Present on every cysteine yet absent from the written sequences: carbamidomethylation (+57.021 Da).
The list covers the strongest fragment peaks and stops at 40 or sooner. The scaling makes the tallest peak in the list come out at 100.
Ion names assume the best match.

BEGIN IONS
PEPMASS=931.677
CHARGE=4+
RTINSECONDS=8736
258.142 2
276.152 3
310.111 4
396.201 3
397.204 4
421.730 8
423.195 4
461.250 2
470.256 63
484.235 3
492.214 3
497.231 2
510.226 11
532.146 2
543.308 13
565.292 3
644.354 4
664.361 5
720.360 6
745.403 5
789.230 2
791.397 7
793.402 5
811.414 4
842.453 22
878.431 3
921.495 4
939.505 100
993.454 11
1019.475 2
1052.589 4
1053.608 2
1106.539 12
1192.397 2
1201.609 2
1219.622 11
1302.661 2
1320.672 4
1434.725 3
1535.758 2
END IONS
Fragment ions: {"y2-H2O": 258.14, "y2": 276.15, "b3": 310.11, "b8^2": 396.20, "int PPTT": 397.20, "y8^2": 421.73, "b4": 423.20, "y9-H2O^2": 461.25, "y9^2": 470.26, "int PLASD": 484.24, "b5-H2O": 492.21, "b10^2": 497.23, "b5": 510.23, "y5": 543.31, "int PPTTPA": 565.29, "y6": 644.35, "b7": 720.36, "y7": 745.40, "b8": 791.40, "y8": 842.45, "b9": 878.43, "y9-H2O": 921.50, "y9": 939.51, "b10": 993.45, "y10": 1052.59, "b11": 1106.54, "b12-H2O": 1201.61, "b12": 1219.62, "b13-H2O": 1302.66, "b13": 1320.67, "b15": 1535.76}
Match: GHDLSPLASDILTNTS[+79.9663]GSMDEGDDYLPPTTPAVEK (40%) / GHDLSPLASDILTNTSGS[+79.9663]MDEGDDYLPPTTPAVEK (40%) / GHDLSPLASDILTNTSGSMDEGDDY[+79.9663]LPPTTPAVEK (5%)
The fragments leave the site open.
Protein: Microtubule-associated protein 2 (Map2, P15146)
Residues: 724-758
Species: Rattus norvegicus
Precursor neutral mass: 3722.679 Da

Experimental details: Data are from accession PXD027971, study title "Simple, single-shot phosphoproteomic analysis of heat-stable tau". Species in the dataset: Macaca mulatta and Rattus norvegicus. The enzyme used for digestion was trypsin. The instrument in this experiment was Q Exactive.